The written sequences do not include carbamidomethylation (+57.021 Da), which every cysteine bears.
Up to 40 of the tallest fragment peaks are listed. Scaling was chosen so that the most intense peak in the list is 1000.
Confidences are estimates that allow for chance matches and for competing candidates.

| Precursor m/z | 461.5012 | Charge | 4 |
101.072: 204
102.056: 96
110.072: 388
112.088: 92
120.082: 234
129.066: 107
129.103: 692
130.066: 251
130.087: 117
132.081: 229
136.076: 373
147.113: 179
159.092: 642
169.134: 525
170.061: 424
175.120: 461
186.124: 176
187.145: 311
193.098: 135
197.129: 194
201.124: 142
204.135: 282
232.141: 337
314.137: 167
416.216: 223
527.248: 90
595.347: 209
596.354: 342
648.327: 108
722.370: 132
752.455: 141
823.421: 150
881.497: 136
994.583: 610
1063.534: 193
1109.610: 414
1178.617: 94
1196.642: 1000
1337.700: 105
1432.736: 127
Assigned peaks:
  147.11 y(1)+
  204.14 y(2)+
  416.22 y(4)+
  1063.53 y(9)+
  1432.74 y(13)+
  197.13 b(2)+
  595.35 b(6)+
  129.10 y(1)-H2O+
  130.09 y(1)-NH3+
  186.12 y(2)-H2O+
  527.25 y(5)-NH3+
  169.13 a(2)+
  648.33 PVWHQ internal
  101.07 immonium Q
  110.07 immonium H
  159.09 immonium W
First choice: PVTLPSGKPVWHQPDGK
Conf.: very likely
Runners-up: none found
PTMs: none; Formula: C85H131N23O23; Monoisotopic mass: 1841.9788 Da; Error: -1.7 ppm; Cleavages seen: 7 of 16; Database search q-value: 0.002; From protein: phospholipase C (plcN1, A0ABY3YUT3); Protein positions: 75-91; Order taken from the database: P1-V2, T3-L4, P5-S6, G7-K8, P9-Q13, P14-D15

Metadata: Sampled organism(s): Streptomyces rimosus subsp. rimosus. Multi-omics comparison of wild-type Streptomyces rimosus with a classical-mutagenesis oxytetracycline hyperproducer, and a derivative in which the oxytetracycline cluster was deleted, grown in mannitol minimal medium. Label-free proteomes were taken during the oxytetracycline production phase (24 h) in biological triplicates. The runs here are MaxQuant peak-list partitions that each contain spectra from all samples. Glass-bead lysis in ammonium bicarbonate, trifluoroethanol, DTT/iodoacetamide, trypsin digestion, SepPak cleanup; nanoLC C18 67 min gradient on Q Exactive Plus, data-dependent top 10 HCD; MaxQuant label-free quantification. Sample conditions: material: cells. The peptides result from digestion with trypsin. Note that fragments of known charge are reported as if singly charged.